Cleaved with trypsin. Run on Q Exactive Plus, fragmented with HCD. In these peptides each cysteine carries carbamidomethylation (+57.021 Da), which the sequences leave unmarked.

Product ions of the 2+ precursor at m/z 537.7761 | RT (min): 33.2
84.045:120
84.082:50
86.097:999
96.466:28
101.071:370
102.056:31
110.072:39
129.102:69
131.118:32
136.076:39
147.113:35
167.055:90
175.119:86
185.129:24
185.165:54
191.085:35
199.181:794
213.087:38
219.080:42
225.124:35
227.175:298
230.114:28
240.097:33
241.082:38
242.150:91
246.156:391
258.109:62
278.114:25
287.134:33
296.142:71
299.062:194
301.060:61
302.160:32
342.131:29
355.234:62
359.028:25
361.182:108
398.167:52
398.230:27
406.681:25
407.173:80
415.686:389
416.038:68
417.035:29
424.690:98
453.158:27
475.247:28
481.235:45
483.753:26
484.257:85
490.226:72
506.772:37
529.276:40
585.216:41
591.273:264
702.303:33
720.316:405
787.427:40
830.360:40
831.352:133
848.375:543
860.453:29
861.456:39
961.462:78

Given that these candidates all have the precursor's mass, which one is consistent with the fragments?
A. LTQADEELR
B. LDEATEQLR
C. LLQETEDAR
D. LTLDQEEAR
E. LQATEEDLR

Answer: C
b and y ions that find a matching peak: 3 for A, 3 for B, 13 for C, 4 for D and 4 for E.

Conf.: secure, 99%
Peaks accounted for: Imm-E-H2O (84.045), Imm-L/I (86.097), Imm-Q (101.071), Imm-E (102.056), y1 (175.119), a2 (199.181), b2 (227.175), int. QE-CO (230.114), int. QE-H2O (240.097), int. LQ (242.150), y2 (246.156), int. QE (258.109), y5-H2O++ (287.134), y5++ (296.142), b3 (355.234), y3 (361.182), y7-H2O++ (415.686), y7++ (424.690), y8++ (481.235), y4 (490.226), y5 (591.273), y6-H2O (702.303), y6 (720.316), y7-H2O (830.360), y7-NH3 (831.352), y7 (848.375), y8 (961.462)